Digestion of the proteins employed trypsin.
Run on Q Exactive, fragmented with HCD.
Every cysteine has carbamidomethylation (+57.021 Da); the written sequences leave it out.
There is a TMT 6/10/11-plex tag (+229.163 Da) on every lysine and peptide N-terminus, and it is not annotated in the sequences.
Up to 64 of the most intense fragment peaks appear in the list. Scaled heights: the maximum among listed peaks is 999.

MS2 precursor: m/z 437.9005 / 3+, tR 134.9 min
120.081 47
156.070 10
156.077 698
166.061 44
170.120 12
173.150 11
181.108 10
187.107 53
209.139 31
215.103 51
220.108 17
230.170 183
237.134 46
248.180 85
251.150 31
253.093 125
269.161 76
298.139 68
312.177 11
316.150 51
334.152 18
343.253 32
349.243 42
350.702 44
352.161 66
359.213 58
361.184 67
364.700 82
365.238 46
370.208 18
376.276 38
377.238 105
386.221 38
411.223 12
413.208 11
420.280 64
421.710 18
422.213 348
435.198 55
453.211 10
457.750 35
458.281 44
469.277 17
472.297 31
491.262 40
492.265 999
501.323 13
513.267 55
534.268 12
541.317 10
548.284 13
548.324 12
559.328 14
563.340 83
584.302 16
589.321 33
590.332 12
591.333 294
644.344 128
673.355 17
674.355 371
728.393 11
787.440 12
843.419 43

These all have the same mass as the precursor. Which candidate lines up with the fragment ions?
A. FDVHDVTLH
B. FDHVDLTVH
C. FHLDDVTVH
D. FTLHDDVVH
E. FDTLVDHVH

A = FDVHDVTLH.

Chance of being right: 99%
Marked peaks: y1 at 156.077 | y2 at 269.161 | y3 at 370.208 | y4 at 469.277 | y5 at 584.302 | y6^2 at 361.184 | b1 at 377.238 | b2 at 492.265 | b3 at 591.333 | b4 at 728.393 | b4^2 at 364.700 | b5 at 843.419 | b5^2 at 422.213 | y2-H2O at 251.150 | b5-H2O^2 at 413.208 | b7-H2O^2 at 513.267 | a1 at 349.243 | a3 at 563.340 | int. DV-CO at 187.107 | int. VH-CO at 209.139 | int. DV at 215.103 | int. VH at 237.134 | int. HD at 253.093 | int. DVT-H2O at 298.139 | int. DVT at 316.150 | int. DVH at 352.161 | int. HDVT at 453.211 | imm. F at 120.081 | whole tag at 230.170